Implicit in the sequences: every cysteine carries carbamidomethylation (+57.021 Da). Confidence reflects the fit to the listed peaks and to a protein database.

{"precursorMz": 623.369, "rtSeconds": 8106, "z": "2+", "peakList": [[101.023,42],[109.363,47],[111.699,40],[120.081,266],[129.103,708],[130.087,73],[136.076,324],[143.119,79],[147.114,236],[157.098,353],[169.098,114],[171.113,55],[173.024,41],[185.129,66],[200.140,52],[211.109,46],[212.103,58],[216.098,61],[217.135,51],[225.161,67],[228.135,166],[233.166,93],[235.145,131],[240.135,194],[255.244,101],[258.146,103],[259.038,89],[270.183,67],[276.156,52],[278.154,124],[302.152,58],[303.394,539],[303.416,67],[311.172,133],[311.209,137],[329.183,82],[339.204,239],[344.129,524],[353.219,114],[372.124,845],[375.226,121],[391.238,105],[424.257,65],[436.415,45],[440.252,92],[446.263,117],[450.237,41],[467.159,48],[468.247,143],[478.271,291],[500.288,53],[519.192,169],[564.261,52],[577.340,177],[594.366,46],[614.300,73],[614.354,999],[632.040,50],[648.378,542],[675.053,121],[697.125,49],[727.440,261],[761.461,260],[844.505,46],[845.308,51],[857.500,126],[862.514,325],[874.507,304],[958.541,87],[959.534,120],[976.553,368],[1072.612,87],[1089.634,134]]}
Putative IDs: {"GVLNTIAVSLMK": "confident"}
PTMs: none
Chemical formula: C55H100N14O16S
Share of listed intensity explained: 43%
Bond coverage: 10 of 11
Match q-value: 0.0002
Residues the ladder does not order: G1-V2
Fragment ions: y1 = 147.114, y2 = 278.154, y3 = 391.238, y4 = 478.271, y5 = 577.340, y6 = 648.378, y7 = 761.461, y8 = 862.514, y9 = 976.553, y10 = 1089.634, b2 = 157.098, b3 = 270.183, y1-17 = 130.087, y8-18 = 844.505, y9-18 = 958.541, y9-17 = 959.534, y10-17 = 1072.612, b5-17 = 468.247, a2 = 129.103, AV-28 internal = 143.119, AV internal = 171.113, IA internal = 185.129, LN-28 internal = 200.140, NT internal = 216.098, LN internal = 228.135, AVS-18 internal = 240.135, AVS internal = 258.146, LNT-18 internal = 311.172, LNT internal = 329.183

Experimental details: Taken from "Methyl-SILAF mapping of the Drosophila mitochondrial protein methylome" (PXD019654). Organism: Drosophila melanogaster. Peptides were produced with trypsin as the protease. The fragmentation method was HCD.